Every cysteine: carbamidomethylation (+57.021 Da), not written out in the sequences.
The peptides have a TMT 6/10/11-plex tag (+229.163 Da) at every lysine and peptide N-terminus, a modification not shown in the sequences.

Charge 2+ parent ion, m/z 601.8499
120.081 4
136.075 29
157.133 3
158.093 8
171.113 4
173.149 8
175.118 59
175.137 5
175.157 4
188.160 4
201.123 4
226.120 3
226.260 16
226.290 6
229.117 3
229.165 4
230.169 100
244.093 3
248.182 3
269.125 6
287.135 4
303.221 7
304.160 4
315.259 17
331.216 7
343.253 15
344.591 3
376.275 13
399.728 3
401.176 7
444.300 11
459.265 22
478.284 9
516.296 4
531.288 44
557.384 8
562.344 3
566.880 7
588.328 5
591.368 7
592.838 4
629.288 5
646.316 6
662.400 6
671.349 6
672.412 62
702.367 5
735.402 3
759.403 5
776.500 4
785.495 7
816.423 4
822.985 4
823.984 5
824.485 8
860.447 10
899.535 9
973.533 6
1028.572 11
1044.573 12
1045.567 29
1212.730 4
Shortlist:
1. LTLDINER (prob. 99%)
PTMs: only the fixed ones
Intensity explained: 59%
Cleavages seen: 7 of 7
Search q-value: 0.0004
Observed mass: 1201.685 Da
Assignments: 158.093 (y1-NH3), 175.118 (y1), 201.123 (internal-LD-CO), 229.117 (internal-LD), 230.169 (tag ion), 244.093 (internal-NE), 287.135 (y2-NH3), 304.160 (y2), 315.259 (a1), 343.253 (b1), 401.176 (y3-NH3), 444.300 (b2), 531.288 (y4), 557.384 (b3), 592.838 (precursor-H2O^2), 629.288 (y5-NH3), 646.316 (y5), 672.412 (b4), 759.403 (y6), 785.495 (b5), 860.447 (y7), 899.535 (b6), 1028.572 (b7)

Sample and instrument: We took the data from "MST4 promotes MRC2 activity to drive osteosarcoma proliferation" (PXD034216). In terms of species, the sample is from Homo sapiens. Proteolytic enzyme: trypsin. Spectra were acquired by HCD fragmentation; the instrument was Orbitrap Fusion.